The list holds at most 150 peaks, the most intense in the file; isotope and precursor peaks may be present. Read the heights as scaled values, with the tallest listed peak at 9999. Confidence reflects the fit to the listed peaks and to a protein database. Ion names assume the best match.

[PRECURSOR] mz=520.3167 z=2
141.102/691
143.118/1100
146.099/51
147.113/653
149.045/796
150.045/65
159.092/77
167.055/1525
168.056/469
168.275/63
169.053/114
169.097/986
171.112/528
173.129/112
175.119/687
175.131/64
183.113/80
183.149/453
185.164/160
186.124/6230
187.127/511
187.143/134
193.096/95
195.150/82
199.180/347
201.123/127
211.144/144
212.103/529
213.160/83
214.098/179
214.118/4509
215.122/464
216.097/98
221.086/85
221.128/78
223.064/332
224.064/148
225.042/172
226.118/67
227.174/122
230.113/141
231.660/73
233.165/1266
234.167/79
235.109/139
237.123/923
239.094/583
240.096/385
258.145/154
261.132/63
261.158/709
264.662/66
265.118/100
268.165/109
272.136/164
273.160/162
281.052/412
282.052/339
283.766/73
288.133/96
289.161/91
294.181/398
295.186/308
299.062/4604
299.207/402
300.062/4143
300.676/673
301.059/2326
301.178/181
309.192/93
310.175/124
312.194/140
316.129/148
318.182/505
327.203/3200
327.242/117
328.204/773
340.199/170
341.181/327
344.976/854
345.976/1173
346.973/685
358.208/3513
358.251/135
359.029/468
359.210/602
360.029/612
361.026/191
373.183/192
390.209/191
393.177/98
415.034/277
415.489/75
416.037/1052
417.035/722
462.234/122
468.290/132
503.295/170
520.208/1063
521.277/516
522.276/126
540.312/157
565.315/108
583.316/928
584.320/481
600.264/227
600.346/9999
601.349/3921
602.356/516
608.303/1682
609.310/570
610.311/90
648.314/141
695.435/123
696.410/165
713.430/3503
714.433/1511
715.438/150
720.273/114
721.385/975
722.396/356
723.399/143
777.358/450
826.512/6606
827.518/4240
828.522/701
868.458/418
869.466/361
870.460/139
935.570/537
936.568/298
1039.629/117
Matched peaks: 175.119 (y1 +R) | 289.161 (y2 +N) | 390.209 (y3 +T) | 503.295 (y4 +L) | 600.346 (y5 +P) | 300.676 (y5^2) | 713.430 (y6 +L) | 826.512 (y7 +L) | 214.118 (b2 +NV) | 327.203 (b3 +L) | 272.136 (y2-17) | 373.183 (y3-17) | 583.316 (y5-17) | 696.410 (y6-17) | 309.192 (b3-18) | 310.175 (b3-17) | 186.124 (a2) | 299.207 (a3) | 1039.629 (parent) | 183.149 (LP-28 internal) | 185.164 (VL-28 internal) | 199.180 (LL-28 internal) | 211.144 (LP internal) | 213.160 (VL internal) | 216.097 (TN internal) | 227.174 (LL internal) | 294.181 (PLT-18 internal) | 312.194 (PLT internal) | 187.127 (a2 M+1) | 215.122 (b2 M+1) | 301.178 (y5^2 M+1) | 328.204 (b3 M+1) | 584.320 (y5-17 M+1) | 601.349 (y5 M+1) | 602.356 (y5 M+2) | 714.433 (y6 M+1) | 715.438 (y6 M+2) | 827.518 (y7 M+1) | 828.522 (y7 M+2)
Likeliest peptide: NVLLPLTNR [0.99]
PTMs: none
Molecular formula: C46H82N14O13
Theoretical neutral mass: 1038.6186 Da
Precursor error: +0.3 ppm
Intensity explained: 53%
Bonds covered: 7 of 8
Protein's organism: Bdellovibrio bacteriovorus
Residues whose order the peaks leave open: N1-V2

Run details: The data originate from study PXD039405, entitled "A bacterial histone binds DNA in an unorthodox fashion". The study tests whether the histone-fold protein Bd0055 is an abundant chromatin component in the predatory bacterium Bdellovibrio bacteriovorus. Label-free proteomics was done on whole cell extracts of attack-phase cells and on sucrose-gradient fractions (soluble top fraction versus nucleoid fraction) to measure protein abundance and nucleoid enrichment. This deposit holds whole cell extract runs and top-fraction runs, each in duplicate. Sample details: organism: Bdellovibrio bacteriovorus; material: cells; extract: whole cell extract; method: Q Exactive, HCD, 120 min gradient. Proteolysis: trypsin. How were the ions fragmented? By HCD.